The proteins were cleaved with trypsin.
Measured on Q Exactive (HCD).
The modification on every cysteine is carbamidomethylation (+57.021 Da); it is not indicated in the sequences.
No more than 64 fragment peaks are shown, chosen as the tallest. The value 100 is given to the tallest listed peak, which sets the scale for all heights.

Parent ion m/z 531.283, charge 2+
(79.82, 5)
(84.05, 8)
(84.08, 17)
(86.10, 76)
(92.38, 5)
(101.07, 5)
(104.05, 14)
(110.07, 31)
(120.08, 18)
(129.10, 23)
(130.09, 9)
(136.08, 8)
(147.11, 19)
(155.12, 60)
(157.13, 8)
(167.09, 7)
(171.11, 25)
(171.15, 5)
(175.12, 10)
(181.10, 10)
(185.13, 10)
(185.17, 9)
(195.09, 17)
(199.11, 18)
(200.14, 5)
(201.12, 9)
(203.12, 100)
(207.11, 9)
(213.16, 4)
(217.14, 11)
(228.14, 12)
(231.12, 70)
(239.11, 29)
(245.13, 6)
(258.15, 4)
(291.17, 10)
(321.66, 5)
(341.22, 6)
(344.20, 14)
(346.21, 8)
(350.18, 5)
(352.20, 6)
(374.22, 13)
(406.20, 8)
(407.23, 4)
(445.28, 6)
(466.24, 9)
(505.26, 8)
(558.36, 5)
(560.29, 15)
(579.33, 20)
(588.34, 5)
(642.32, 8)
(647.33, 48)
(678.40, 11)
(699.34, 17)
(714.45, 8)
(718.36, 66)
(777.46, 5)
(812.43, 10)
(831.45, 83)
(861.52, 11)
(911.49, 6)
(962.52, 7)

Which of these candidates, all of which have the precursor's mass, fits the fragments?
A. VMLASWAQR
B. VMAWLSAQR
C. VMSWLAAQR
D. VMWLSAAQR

Answer: A
Matches (b and y ions) = 8 for A, 4 for B, 4 for C and 4 for D.

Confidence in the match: confident, 99%
Labelled peaks:
- imm. Q-NH3, 84.05
- imm. L/I, 86.10
- imm. Q, 101.07
- imm. M, 104.05
- int(LA-CO), 157.13
- y1, 175.12
- int(LA), 185.13
- a2, 203.12
- int(ML-CO), 217.14
- b2, 231.12
- int(ML), 245.13
- b3, 344.20
- y3, 374.22
- y4, 560.29
- y5, 647.33
- y6, 718.36
- y7, 831.45